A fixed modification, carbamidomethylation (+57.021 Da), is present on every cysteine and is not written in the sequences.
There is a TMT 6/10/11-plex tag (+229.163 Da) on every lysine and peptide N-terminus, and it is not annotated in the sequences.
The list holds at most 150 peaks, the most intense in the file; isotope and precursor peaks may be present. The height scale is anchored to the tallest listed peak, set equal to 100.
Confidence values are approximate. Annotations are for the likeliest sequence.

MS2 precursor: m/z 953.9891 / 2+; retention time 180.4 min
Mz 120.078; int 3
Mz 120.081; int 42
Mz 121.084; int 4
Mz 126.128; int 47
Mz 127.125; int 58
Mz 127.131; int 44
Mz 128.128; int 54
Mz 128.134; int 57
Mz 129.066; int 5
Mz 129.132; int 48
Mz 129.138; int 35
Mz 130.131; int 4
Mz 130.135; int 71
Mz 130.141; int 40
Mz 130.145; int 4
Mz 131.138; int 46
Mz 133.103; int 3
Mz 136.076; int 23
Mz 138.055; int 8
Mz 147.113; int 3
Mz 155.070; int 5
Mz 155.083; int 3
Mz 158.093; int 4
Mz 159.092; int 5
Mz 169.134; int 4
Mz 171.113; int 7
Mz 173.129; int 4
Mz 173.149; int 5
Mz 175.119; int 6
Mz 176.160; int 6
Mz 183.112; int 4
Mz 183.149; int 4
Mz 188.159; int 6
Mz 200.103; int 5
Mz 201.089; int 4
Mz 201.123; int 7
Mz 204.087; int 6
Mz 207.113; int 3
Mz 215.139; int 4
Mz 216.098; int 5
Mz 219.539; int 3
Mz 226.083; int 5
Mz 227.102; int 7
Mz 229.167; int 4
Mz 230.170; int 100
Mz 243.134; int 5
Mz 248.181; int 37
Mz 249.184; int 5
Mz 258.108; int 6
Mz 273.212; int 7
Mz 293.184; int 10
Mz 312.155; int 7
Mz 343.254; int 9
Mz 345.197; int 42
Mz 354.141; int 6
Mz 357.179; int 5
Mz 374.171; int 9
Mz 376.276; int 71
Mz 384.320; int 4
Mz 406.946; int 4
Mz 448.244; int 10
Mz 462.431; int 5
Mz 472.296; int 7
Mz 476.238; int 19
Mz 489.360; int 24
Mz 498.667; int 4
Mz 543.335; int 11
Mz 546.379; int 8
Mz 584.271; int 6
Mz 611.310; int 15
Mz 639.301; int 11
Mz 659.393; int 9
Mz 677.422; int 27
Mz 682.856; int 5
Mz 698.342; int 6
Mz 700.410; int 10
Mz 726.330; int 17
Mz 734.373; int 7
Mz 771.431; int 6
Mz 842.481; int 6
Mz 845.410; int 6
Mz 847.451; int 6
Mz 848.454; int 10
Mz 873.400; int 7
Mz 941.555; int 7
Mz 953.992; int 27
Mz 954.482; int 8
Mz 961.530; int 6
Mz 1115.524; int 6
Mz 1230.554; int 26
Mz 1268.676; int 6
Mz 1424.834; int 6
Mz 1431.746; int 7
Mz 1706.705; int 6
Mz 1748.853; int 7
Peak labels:
376.276,y1
489.360,y2
546.379,y3
677.422,y4
1268.676,y9
1431.746,y10
345.197,b1
476.238,b2
639.301,b3
726.330,b4
873.400,b5
1115.524,b7
1230.554,b8
448.244,a2
611.310,a3
698.342,a4
845.410,a5
953.992,p^2
171.113,internal GL
215.139,internal LE-CO
243.134,internal LE
120.081,imm F
136.076,imm Y
230.170,tag ion
126.128,reporter ion
127.125,reporter ion
127.131,reporter ion
128.128,reporter ion
128.134,reporter ion
129.132,reporter ion
129.138,reporter ion
130.131,reporter ion
130.135,reporter ion
130.141,reporter ion
130.145,reporter ion
131.138,reporter ion
121.084,imm F 13C
Leading candidate: DMYSFLEDMGLK (prob. 99%)
Mods: only the fixed ones; Molecular formula: C80[13C]8H137N15[15N]2O25S2; Calculated mass: 1905.9622 Da; Mass error: +0.8 ppm; Share of listed intensity explained: 74%; Precursor neutral mass: 1905.964 Da; Order not shown by the fragments: L6-E7

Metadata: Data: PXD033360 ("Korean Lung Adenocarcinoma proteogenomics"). The sample comes from Homo sapiens. Recorded for this sample: material: lung tissue; clinical group: never-smoker lung adenocarcinoma without EGFR or ALK alteration; extract: tryptic peptides, high-pH reversed-phase fraction, global proteome; fraction: 24. Digestion: trypsin. Measured on Q Exactive (HCD).